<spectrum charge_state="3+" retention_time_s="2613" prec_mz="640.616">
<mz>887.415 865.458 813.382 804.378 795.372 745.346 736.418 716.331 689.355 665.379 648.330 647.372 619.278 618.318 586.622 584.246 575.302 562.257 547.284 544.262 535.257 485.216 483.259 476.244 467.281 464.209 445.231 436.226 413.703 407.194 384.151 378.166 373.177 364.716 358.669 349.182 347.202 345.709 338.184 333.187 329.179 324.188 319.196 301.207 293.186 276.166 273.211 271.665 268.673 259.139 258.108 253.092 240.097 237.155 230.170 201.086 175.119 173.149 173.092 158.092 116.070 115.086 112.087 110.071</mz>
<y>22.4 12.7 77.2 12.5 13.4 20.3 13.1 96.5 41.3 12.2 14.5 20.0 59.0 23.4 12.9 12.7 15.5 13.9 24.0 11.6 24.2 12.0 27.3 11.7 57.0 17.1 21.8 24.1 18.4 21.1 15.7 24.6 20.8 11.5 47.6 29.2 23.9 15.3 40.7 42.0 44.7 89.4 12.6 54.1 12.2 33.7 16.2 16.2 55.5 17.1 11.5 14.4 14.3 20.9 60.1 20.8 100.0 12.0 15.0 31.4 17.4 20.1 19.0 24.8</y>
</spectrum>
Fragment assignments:
immonium R-NH3	112.09
y1-NH3	158.09
y1	175.12
whole tag	230.17
b2^2+	237.16
int DAA	258.11
y2-NH3	259.14
b3-H3PO4^2+	271.67
y2	276.17
b4-H3PO4^2+	329.18
y3	347.20
b4^2+	378.17
b6-H3PO4^2+	436.23
y4	476.24
b6^2+	485.22
y5	547.28
y6	618.32
y7	689.36
y8	804.38
y9-CH4SO	887.42
What it could be:
- [+229.1629]-SRS[+79.9663]DVDM[+15.9949]DAAAEATR	0.90
- [+229.1629]-S[+79.9663]RSDVDM[+15.9949]DAAAEATR	0.05
Positional isomers that this scan does not fully resolve.
Modifications: a TMT 6/10/11-plex tag on the N-terminus, phosphorylation on S3 and oxidation on M7
Elemental formula: C69[13C]4H124N22[15N]O33PS
Calculated mass: 1918.8295 Da
Bonds covered: 11 of 14
Protein match: Rho guanine nucleotide exchange factor 11 (ARHGEF11, O15085)
Position in protein: 633-647
Protein's organism: Homo sapiens

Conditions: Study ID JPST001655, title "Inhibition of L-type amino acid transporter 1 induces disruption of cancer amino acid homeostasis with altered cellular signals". Sample from Homo sapiens. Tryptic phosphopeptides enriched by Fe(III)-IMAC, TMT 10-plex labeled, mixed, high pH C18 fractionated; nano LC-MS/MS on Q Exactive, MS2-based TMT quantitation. Sample conditions: material: biliary tract cancer cells; strain: KKU-100; time: 15 min; extract: Fe(III)-IMAC phosphopeptide enrichment. Digestion was done with trypsin. Spectra were acquired on Q Exactive.